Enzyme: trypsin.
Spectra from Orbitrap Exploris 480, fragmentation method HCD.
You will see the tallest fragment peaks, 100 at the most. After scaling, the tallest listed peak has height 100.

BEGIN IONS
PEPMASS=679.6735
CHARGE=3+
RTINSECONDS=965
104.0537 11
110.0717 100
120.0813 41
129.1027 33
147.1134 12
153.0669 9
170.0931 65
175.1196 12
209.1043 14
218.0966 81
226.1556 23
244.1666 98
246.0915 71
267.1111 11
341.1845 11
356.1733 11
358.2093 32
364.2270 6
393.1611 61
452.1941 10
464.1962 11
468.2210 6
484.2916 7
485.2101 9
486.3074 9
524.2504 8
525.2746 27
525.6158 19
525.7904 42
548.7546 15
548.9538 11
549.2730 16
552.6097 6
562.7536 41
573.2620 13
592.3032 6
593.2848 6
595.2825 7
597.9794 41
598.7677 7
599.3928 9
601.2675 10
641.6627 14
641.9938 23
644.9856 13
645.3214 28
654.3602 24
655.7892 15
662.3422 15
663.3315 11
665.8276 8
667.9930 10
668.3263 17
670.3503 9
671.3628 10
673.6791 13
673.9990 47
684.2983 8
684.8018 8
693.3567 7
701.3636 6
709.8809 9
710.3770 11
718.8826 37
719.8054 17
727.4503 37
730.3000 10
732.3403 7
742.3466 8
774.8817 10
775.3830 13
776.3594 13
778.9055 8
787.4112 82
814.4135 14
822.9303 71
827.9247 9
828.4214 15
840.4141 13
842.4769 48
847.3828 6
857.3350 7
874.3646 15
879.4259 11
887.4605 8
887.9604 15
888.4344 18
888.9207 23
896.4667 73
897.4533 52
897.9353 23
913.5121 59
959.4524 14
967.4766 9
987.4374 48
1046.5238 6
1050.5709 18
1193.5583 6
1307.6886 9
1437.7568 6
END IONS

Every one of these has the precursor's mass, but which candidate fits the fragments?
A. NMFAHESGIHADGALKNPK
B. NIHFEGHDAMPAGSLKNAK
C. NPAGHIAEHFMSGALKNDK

A, i.e. NMFAHESGIHADGALKNPK. Ion types: b and y; matched: 28 for A, 2 for B and 2 for C.

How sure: 0.99
Fragment assignments: 104.05 [immonium M], 110.07 [immonium H], 120.08 [immonium F], 129.10 [y1-H2O], 147.11 [y1], 209.10 [internal-AH], 218.10 [a2], 226.16 [y2-H2O], 244.17 [y2], 246.09 [b2], 267.11 [internal-HE], 341.18 [y3-NH3], 356.17 [internal-FAH], 358.21 [y3], 364.23 [y7++], 393.16 [b3], 464.20 [b4], 486.31 [y4], 525.79 [y10++], 548.95 [y16+++], 562.75 [b10++], 597.98 [y17+++], 599.39 [y5], 641.66 [y18+++], 641.99 [y18+++ M+1], 654.36 [y13++], 655.79 [b12++], 673.68 [prec-H2O+++], 674.00 [prec-NH3+++], 684.30 [b13++], 684.80 [b13++ M+1], 709.88 [y14-H2O++], 710.38 [y14-NH3++], 718.88 [y14++], 719.81 [b14++], 727.45 [y7], 730.30 [b6], 776.36 [b15++], 778.91 [y15-NH3++], 787.41 [y15++], 814.41 [y16-NH3++], 822.93 [y16++], 840.41 [b16++], 842.48 [y8], 857.34 [b8-NH3], 874.36 [b8], 887.46 [y17-H2O++], 887.96 [y17-NH3++], 888.43 [b17-H2O++], 888.92 [b17-NH3++], 896.47 [y17++], 913.51 [y9], 987.44 [b9], 1050.57 [y10]